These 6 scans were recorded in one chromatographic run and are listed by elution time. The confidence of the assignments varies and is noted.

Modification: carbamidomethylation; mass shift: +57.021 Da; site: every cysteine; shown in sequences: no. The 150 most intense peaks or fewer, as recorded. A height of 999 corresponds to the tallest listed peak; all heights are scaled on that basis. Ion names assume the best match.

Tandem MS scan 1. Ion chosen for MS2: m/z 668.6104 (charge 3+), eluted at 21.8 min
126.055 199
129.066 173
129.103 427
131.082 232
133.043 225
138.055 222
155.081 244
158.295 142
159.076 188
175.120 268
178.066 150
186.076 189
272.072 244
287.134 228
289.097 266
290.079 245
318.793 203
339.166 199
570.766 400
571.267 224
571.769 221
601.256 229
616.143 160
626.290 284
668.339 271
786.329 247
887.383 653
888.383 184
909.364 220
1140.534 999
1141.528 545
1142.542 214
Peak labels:
y1 175.120
y4 601.256
y6 786.329
y7 887.383
y10 1140.534
y10 2+ 570.766
b2 159.076
b3 287.134
y11-NH3 2+ 626.290
a2 131.082
int. PG 155.081
int. CE-H2O 272.072
int. QC 289.097
int. CE 290.079
imm C(cam) 133.043
y10 2+ isotope 571.267
y10 2+ 2nd isotope 571.769
y7 isotope 888.383
y10 isotope 1141.528
Putative peptide: TGQCECQPGVTGQHCER
Reliability: very likely

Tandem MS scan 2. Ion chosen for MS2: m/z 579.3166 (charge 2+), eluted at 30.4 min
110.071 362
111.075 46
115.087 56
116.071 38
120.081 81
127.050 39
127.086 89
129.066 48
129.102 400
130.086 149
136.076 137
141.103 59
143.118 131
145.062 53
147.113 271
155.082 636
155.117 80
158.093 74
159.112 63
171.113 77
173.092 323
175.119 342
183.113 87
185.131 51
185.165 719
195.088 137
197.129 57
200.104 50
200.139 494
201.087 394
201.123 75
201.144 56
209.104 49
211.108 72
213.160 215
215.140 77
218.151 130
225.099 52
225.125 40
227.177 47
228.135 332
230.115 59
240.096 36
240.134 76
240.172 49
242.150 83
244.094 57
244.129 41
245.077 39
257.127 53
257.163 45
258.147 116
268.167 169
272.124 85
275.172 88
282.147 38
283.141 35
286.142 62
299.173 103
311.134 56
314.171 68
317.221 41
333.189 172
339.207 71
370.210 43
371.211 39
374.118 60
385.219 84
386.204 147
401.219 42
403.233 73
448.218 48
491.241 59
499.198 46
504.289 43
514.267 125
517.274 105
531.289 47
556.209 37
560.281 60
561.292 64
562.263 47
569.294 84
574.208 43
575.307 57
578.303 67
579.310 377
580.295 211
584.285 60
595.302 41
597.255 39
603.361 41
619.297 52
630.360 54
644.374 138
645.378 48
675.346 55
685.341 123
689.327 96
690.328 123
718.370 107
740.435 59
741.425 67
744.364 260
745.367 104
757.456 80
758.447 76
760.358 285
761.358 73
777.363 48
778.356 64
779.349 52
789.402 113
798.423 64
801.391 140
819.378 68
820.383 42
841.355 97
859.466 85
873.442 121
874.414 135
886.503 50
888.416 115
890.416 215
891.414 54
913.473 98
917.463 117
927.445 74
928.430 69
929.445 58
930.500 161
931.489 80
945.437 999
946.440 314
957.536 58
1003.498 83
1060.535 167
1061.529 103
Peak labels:
y1 147.113
y2 275.172
y3 403.233
y4 517.274
y5 630.360
y7 859.466
y8 930.500
b2 228.135
b3 299.173
y1-H2O 129.102
y1-NH3 130.086
y2-H2O 257.163
y2-NH3 258.147
y3-H2O 385.219
y3-NH3 386.204
y8-NH3 913.473
b2-NH3 211.108
b3-NH3 282.147
a2 200.139
a2 isotope 201.144
Putative peptide: NLATQLNQQK
Reliability: near certain

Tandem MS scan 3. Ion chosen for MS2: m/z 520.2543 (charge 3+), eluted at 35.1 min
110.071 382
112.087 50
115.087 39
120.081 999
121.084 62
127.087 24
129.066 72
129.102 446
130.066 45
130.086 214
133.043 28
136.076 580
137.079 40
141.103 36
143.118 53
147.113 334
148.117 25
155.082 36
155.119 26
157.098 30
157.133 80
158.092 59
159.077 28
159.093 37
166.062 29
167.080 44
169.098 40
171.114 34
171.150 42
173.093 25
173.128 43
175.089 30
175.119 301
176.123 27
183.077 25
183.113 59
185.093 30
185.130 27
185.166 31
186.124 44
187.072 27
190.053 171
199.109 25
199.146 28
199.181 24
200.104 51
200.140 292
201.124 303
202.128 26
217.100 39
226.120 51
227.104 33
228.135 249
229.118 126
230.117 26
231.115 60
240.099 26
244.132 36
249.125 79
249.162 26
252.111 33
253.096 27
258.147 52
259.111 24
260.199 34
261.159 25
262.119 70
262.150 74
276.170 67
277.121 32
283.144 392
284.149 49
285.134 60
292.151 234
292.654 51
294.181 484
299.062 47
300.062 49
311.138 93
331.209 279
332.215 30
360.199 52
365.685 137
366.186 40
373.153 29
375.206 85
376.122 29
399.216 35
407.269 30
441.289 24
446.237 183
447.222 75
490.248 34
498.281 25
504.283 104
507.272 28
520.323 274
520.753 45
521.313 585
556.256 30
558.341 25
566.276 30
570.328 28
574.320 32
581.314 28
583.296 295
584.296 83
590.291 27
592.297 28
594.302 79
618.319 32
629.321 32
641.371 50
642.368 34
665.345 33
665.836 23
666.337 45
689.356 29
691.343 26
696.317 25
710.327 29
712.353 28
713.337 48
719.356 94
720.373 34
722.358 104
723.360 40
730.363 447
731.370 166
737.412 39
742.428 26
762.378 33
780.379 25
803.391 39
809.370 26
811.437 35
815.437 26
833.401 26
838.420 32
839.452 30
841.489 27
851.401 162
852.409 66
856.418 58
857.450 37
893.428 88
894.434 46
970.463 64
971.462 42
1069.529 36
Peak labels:
y1 147.113
y4 490.248
y6 719.356
y7 856.418
y8 970.463
y9 1069.529
y10 2+ 592.297
b2 229.118
y1-H2O 129.102
y1-NH3 130.086
y2-H2O 244.132
a2 201.124
imm H 110.071
imm F 120.081
imm F isotope 121.084
y1 isotope 148.117
a2 isotope 202.128
y8 isotope 971.462
Putative peptide: VEFNVNHTQDLDK
Reliability: near certain

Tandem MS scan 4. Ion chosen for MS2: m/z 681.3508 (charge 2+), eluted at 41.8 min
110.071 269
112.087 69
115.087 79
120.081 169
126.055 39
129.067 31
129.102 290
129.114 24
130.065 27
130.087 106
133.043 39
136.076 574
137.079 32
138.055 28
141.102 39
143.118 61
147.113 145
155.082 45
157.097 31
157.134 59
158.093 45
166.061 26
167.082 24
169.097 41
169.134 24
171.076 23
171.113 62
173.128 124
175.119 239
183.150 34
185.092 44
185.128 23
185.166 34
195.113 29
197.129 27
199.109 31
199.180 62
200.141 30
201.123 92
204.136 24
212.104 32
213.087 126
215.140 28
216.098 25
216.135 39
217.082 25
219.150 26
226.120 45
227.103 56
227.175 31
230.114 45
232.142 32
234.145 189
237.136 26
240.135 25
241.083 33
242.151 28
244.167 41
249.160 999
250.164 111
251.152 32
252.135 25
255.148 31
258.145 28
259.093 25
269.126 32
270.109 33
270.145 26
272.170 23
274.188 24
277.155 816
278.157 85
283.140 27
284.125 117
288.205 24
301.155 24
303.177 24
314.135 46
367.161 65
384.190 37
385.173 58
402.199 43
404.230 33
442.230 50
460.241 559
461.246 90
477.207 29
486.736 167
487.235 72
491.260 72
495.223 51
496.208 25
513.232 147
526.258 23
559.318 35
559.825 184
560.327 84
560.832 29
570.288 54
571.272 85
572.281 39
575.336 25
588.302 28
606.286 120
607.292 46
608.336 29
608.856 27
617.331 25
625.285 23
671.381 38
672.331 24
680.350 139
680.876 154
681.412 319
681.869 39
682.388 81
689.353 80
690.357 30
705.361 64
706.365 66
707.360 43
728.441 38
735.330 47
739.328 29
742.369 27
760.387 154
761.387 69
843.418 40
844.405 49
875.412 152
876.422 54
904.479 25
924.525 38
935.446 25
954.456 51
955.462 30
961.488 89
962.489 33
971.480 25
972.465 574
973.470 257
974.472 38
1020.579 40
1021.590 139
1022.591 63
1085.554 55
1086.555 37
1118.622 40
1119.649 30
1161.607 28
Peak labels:
y1 147.113
y2 234.145
y5 575.336
y8 971.480
y9 1085.554
b2 277.155
y1-H2O 129.102
y1-NH3 130.087
y2-H2O 216.135
y8-NH3 954.456
b6-H2O 2+ 385.173
a2 249.160
p-H2O 2+ 672.331
imm H 110.071
imm C(cam) 133.043
imm Y 136.076
imm Y isotope 137.079
a2 isotope 250.164
b2 isotope 278.157
y8-NH3 isotope 955.462
y9 isotope 1086.555
Putative peptide: IYNCHVLLDSK
Reliability: likely

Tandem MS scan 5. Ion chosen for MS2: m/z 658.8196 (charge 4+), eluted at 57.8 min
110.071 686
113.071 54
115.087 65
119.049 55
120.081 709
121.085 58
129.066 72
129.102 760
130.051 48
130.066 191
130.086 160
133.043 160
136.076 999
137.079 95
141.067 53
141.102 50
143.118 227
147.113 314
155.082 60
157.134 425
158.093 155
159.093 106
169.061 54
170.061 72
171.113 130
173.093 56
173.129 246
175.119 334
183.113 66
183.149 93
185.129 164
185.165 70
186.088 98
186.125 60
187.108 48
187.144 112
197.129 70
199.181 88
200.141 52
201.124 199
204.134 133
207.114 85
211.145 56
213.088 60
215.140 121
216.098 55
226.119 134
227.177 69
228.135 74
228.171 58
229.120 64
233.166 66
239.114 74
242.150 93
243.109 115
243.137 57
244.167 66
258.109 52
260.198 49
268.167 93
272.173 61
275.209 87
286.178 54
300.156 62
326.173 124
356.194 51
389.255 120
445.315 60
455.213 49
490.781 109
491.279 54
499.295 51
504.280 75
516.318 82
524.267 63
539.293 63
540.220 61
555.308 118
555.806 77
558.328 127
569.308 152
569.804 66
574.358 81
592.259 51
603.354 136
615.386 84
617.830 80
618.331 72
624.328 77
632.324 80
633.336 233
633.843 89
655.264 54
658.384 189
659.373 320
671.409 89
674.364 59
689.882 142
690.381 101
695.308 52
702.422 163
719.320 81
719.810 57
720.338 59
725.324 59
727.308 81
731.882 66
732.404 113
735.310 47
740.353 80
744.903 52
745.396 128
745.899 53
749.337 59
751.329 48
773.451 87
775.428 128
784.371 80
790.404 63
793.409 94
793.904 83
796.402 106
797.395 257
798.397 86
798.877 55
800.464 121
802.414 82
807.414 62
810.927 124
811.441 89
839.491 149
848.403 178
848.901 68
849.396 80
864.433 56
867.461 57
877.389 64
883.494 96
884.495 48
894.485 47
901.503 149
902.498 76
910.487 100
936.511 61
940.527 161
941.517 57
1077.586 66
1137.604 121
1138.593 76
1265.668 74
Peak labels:
y1 175.119
y2 272.173
y7 797.395
y8 910.487
y9 2+ 524.267
y13 2+ 749.337
y14 2+ 798.877
y15 2+ 848.403
b2 171.113
y1-NH3 158.093
b15-H2O 2+ 784.371
a2 143.118
imm H 110.071
imm F 120.081
imm Y 136.076
imm F isotope 121.085
imm Y isotope 137.079
y7 isotope 798.397
y15 2+ isotope 848.901
y15 2+ 2nd isotope 849.396
Putative peptide: LGISNDTHVVVYDGDHLGSFYAPR
Reliability: very likely

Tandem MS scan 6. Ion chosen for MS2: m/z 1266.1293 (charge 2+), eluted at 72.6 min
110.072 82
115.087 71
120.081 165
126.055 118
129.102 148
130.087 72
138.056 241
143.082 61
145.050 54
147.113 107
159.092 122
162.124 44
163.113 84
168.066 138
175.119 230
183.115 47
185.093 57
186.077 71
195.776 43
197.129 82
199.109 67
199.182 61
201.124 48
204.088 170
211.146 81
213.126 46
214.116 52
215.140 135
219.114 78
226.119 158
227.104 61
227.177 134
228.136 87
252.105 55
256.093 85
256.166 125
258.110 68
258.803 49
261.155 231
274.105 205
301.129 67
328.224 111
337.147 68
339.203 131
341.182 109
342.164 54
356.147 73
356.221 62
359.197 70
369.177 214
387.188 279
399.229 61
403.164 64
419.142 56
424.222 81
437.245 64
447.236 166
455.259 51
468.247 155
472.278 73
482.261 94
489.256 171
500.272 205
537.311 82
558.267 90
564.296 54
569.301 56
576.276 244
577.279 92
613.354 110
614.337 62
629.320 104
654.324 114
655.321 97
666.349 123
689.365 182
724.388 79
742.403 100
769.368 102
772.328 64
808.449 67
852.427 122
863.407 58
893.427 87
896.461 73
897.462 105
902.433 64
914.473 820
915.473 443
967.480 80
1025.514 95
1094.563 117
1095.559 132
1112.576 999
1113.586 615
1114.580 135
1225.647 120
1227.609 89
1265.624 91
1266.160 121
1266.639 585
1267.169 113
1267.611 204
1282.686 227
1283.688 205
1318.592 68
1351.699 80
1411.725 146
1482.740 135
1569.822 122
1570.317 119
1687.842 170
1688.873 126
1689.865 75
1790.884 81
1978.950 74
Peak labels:
y1 147.113
y2 261.155
y3 447.236
y4 576.276
y5 689.365
y7 914.473
y9 1112.576
y10 1225.647
y11 1282.686
y12 1411.725
y13 1482.740
b3 274.105
b4 387.188
b5 500.272
b6 613.354
b7 742.403
b8 902.433
y1-H2O 129.102
y1-NH3 130.087
y4-H2O 558.267
y7-H2O 896.461
y7-NH3 897.462
y9-H2O 1094.563
y9-NH3 1095.559
b3-H2O 256.093
b4-H2O 369.177
b5-H2O 482.261
b7-H2O 724.388
a5 472.278
int. TL-H2O 197.129
int. PT 199.109
int. LL-CO 199.182
int. LP 211.146
int. TL 215.140
int. FA 219.114
int. PQ 226.119
int. LL 227.177
int. AEG 258.110
int. WN 301.129
int. TLL 328.224
int. PQI 339.203
int. LLE 356.221
int. LEC 403.164
int. PTPQ 424.222
int. PQIE 468.247
int. PQIEW 654.324
int. PTPQIE 666.349
imm F 120.081
imm W 159.092
y4 isotope 577.279
int. PQIEW isotope 655.321
y7 isotope 915.473
y9 isotope 1113.586
y9 2nd isotope 1114.580
y11 isotope 1283.688
Putative peptide: GDTLLLECFAEGLPTPQIEWNK
Reliability: near certain

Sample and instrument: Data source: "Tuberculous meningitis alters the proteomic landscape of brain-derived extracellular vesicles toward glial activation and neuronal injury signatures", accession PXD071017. Origin (species): Oryctolagus cuniculus. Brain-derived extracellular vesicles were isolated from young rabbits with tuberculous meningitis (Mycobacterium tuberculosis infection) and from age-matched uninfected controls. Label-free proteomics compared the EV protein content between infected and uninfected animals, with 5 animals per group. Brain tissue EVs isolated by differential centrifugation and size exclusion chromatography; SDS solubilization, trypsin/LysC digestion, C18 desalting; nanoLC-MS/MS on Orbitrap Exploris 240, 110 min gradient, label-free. Sample details: material: brain-derived extracellular vesicles. The proteins underwent trypsin digestion. Tandem mass spectra were obtained on Orbitrap Exploris 240.